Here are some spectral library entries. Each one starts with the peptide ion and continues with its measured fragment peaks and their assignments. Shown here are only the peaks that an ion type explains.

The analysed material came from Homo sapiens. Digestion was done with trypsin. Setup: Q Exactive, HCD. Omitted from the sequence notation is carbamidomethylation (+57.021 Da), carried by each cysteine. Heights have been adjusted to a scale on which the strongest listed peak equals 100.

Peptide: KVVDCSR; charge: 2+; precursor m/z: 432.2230
175.119 28 y1
422.181 12 y3
537.209 30 y4
636.276 100 y5
735.346 70 y6
Posterior probability: 99%

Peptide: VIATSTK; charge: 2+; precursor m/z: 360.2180
129.102 30 y1-H2O
130.086 6 y1-NH3
147.113 18 y1
171.077 4 int(TS-H2O)
185.165 90 a2
189.087 4 int(TS)
213.159 17 b2
248.160 23 y2
335.191 14 y3
436.240 19 y4
489.266 20 y5-H2O
507.277 100 y5
620.364 28 y6
Posterior probability: 98%